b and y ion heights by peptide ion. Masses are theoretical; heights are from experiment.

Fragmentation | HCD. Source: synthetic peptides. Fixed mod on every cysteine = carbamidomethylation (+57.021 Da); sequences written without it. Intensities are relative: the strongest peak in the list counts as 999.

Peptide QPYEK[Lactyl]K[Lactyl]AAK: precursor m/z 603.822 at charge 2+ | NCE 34
    147.113: 746 [y1]
    218.150: 680 [y2]
    226.119: 25 [b2]
    289.187: 594 [y3]
    345.213: 18 [y5++]
    389.182: 14 [b3]
    409.735: 15 [y6++]
    489.303: 856 [y4]
    491.266: 110 [y7++]
    518.225: 77 [b4]
    539.793: 146 [y8++]
    689.419: 999 [y5]
    818.462: 735 [y6]
    918.457: 8 [b6]
    981.525: 925 [y7]
    1060.531: 110 [b8]
    1078.578: 58 [y8]

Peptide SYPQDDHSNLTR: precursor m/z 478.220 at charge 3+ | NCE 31
    175.119: 403 [y1]
    251.103: 63 [b2]
    276.167: 118 [y2]
    295.666: 25 [y5++]
    364.196: 18 [y6++]
    389.251: 39 [y3]
    421.709: 114 [y7++]
    465.683: 10 [b8++]
    503.294: 119 [y4]
    543.252: 132 [y9++]
    579.247: 9 [b10++]
    590.326: 109 [y5]
    591.779: 999 [y10++]
    727.385: 105 [y6]
    842.411: 108 [y7]
    957.438: 108 [y8]
    1085.497: 20 [y9]

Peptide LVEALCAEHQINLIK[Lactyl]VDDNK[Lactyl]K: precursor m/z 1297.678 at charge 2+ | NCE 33
    213.160: 437 [b2]
    342.202: 359 [b3]
    347.229: 752 [y2]
    413.239: 579 [b4]
    461.272: 687 [y3]
    526.324: 196 [b5]
    576.299: 493 [y4]
    691.326: 999 [y5]
    790.394: 680 [y6]
    990.510: 898 [y7]
    1103.594: 332 [y8]

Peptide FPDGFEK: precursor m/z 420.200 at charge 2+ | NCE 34
    147.113: 569 [y1]
    245.128: 102 [b2]
    276.155: 286 [y2]
    346.666: 790 [y6++]
    417.177: 314 [b4]
    423.224: 111 [y3]
    480.245: 655 [y4]
    595.272: 999 [y5]
    692.325: 663 [y6]

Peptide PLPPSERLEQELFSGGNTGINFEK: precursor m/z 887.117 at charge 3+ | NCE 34
    147.113: 357 [y1]
    211.144: 759 [b2]
    276.155: 147 [y2]
    423.224: 280 [y3]
    537.267: 518 [y4]
    650.351: 224 [y5]
    707.372: 364 [y6]
    808.420: 224 [y7]
    979.484: 288 [y9]
    1036.506: 443 [y10]
    1062.042: 87 [b20++]
    1123.538: 999 [y11]
    1128.051: 161 [y20++]
    1176.577: 769 [y21++]
    1225.103: 709 [y22++]
    1270.606: 548 [y12]